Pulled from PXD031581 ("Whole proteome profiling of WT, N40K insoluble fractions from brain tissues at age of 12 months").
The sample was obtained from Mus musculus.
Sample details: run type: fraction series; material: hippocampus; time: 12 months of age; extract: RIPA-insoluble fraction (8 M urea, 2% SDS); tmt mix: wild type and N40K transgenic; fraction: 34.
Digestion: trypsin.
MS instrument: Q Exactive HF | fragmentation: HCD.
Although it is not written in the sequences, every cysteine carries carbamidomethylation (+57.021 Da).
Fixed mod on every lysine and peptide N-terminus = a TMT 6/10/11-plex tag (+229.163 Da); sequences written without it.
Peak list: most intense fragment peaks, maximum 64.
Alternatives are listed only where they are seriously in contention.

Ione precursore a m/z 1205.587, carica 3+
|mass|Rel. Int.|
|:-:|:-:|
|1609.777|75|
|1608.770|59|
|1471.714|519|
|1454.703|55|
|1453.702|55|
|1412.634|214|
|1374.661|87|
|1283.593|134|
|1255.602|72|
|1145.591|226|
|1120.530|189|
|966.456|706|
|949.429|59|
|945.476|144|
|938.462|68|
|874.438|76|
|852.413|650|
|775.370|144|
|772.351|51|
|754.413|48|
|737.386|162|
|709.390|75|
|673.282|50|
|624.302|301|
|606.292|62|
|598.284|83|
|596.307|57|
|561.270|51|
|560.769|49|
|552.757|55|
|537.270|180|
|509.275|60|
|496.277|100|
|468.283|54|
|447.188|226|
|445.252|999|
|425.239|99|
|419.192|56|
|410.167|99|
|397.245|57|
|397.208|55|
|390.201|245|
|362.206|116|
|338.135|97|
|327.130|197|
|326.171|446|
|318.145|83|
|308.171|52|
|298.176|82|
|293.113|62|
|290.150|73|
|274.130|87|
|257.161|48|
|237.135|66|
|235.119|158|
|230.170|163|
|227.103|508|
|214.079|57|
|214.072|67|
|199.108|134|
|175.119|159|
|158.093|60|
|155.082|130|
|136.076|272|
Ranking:
1) CFSIDNPGYEPEVVAVHPGGDTVAVGGTDGNVR | high, 99%
Elemental formula: C153[13C]4H241N42[15N]O53S
Intensity explained: 89%
Backbone bonds with an ion: 18 of 32
Measured neutral mass: 3613.739 Da
Residues the ladder does not order: P7-G8, P11-V16, G19-D21, T22-V23, G26-D29, G30-V32
Peak annotations:
445.25 y4+
966.46 b6+
852.41 b5+
1471.71 y16+
227.10 internal EP
326.17 internal PEV
624.30 b3+
136.08 imm(Y)
390.20 b1+
447.19 internal PGYE
1145.59 y12+
1412.63 b10+
327.13 internal DNP
1120.53 b8+
537.27 b2+
230.17 cleaved tag
737.39 b4+
175.12 y1+
235.12 internal HP
945.48 y10+
775.37 y8+
199.11 internal EP-CO
1283.59 b9+
155.08 internal PG
362.21 a1+
496.28 internal PEVVA
425.24 internal PEVV
1374.66 y15+
318.15 internal PGY
874.44 y9+
1609.78 y17+ M+1
709.39 a4+
1255.60 a9+
938.46 a6+
237.14 internal VH
606.29 b3-H2O+
293.11 internal YE
509.28 a2+
158.09 y1-NH3+
949.43 b6-NH3+
1608.77 y17+
596.31 a3+
1453.70 y16-H2O+
1454.70 y16-H2O+ M+1
308.17 internal AVH
673.28 internal PGYEPE
257.16 y2-NH3+